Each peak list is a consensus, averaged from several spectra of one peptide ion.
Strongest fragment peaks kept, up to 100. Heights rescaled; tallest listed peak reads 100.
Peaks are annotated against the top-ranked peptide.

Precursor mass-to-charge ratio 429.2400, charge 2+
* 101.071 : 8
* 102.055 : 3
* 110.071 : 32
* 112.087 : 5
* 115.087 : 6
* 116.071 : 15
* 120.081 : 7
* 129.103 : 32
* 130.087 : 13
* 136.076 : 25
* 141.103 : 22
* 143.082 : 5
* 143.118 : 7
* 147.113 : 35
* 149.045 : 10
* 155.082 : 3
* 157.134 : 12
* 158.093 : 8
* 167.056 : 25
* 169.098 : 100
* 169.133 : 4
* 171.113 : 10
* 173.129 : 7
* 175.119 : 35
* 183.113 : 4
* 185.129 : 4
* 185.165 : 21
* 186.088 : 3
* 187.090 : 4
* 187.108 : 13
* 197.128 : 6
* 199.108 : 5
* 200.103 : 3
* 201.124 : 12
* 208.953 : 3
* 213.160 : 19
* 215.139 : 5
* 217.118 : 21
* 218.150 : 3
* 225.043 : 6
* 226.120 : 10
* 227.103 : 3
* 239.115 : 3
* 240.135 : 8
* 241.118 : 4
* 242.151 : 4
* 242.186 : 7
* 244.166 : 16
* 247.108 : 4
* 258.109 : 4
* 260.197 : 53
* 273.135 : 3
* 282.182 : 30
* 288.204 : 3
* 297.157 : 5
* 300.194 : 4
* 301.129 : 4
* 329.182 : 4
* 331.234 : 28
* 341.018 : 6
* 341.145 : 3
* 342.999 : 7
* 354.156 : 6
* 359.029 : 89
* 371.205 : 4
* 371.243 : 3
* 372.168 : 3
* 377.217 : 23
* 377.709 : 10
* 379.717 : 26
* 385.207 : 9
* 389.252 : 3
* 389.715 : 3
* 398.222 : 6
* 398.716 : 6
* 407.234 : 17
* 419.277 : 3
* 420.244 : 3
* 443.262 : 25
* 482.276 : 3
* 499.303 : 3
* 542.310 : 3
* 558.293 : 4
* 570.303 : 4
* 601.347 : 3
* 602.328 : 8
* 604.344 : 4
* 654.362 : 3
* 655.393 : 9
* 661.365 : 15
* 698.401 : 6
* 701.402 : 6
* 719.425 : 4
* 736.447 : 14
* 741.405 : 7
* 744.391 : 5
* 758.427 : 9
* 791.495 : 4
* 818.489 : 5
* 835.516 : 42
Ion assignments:
y1 +K 147.113
y2 +A 218.150
y4 +PQ 443.262
y5 +D 558.293
y6++ +V 329.182
y7 +S 744.391
b2 +LS 201.124
b3 +V 300.194
y1-H2O 129.103
y1-NH3 130.087
b2-H2O 183.113
b3-H2O 282.182
a2 173.129
imm. Q 101.071
Plausible peptides:
* LSVDPQAK: 0.90
Modified residues: none | Formula: C37H64N10O13 | Intensity explained: 16% | Order taken from the database: P5-Q6

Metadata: This one is from Escherichia coli. Fragmented by HCD.